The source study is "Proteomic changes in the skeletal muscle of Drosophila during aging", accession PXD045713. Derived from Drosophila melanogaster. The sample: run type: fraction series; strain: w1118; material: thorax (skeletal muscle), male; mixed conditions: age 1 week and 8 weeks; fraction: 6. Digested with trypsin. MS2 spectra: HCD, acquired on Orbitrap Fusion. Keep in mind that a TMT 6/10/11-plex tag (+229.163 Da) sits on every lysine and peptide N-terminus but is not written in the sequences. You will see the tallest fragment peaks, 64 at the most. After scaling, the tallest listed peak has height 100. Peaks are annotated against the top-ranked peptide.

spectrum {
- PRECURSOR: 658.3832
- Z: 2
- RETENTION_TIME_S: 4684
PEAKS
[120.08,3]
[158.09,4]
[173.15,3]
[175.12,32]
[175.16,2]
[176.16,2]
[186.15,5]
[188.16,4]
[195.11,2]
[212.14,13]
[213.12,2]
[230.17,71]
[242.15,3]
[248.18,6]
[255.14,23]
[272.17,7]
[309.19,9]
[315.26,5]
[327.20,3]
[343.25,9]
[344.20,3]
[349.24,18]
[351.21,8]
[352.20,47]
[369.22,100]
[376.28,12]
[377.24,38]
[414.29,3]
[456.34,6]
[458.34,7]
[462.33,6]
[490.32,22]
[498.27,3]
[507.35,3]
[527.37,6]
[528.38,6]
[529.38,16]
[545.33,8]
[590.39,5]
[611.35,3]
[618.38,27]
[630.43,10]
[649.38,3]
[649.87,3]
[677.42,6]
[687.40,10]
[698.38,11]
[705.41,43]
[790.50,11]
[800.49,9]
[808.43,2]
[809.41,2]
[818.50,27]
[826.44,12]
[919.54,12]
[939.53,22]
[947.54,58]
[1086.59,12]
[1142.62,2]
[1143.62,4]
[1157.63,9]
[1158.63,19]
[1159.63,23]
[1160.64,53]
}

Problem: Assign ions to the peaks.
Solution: 120.08: imm(F), 158.09: y1-NH3, 175.12: y1, 195.11: int. PP, 230.17: tag ion, 242.15: int. LQ, 255.14: y2-NH3, 272.17: y2, 349.24: a1, 351.21: y3-H2O, 352.20: y3-NH3, 369.22: y3, 377.24: b1, 462.33: a2, 490.32: b2, 498.27: y4, 590.39: a3, 611.35: y5, 618.38: b3, 649.38: precursor-H2O++, 649.87: precursor-NH3++, 677.42: a4, 687.40: b4-H2O, 698.38: y6, 705.41: b4, 790.50: a5, 800.49: b5-H2O, 808.43: y7-H2O, 809.41: y7-NH3, 818.50: b5, 826.44: y7, 919.54: a6, 939.53: y8, 947.54: b6

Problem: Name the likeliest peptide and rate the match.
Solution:
1. FLQSLEPPR 99%

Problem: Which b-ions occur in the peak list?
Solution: b1, b2, b3, b4, b5 and b6.

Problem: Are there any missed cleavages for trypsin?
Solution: Zero.